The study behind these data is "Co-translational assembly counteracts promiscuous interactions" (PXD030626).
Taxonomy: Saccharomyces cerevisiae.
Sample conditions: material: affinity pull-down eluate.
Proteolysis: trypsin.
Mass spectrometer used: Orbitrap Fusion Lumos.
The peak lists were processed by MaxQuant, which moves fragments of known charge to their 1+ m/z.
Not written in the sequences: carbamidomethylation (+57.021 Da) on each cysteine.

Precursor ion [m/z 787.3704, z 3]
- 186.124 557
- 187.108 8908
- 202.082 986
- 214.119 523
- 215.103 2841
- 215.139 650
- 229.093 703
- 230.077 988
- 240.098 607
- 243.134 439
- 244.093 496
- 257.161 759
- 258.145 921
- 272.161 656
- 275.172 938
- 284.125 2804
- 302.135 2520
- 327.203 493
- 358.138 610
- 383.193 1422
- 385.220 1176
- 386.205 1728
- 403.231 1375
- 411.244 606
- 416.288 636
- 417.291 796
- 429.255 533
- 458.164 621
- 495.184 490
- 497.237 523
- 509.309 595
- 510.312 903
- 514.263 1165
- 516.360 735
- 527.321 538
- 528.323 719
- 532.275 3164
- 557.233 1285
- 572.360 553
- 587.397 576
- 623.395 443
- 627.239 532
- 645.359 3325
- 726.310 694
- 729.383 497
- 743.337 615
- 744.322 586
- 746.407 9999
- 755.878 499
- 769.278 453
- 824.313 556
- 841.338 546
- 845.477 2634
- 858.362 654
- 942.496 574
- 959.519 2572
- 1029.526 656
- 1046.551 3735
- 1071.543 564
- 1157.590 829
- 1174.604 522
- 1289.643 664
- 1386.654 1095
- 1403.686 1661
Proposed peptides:
* DVSVDNNNVNDQSNVTLEQQK (99%)
Mods: none
Mass error: +0.3 ppm
From protein: General negative regulator of transcription subunit 3 (NOT3, P06102)
Location: 796-816
Stretches of unproven order: D1-V2, V4-N7, Q20-K21
What each peak is: {"NV-CO internal": 186.12, "a2": 187.11, "SN internal": 202.08, "NV internal": 214.12, "b2": 215.10, "TL internal": 215.14, "NN internal": 229.09, "DN internal": 230.08, "LE internal": 243.13, "DQ internal": 244.09, "y2-H2O": 257.16, "y2-NH3": 258.15, "y2": 275.17, "b3-H2O": 284.13, "b3": 302.14, "NDQ internal": 358.14, "b4-H2O": 383.19, "y3-H2O": 385.22, "y3-NH3": 386.21, "y3": 403.23, "DNNN internal": 458.16, "y4-H2O": 514.26, "y4": 532.28, "y5": 645.36, "b7-H2O": 726.31, "y6-NH3": 729.38, "b7": 744.32, "y6": 746.41, "b8-NH3": 841.34, "y7": 845.48, "b8": 858.36, "y8-NH3": 942.50, "y8": 959.52, "y9-NH3": 1029.53, "y9": 1046.55, "y10-NH3": 1157.59, "y10": 1174.60, "y11": 1289.64, "y12-NH3": 1386.65, "y12": 1403.69}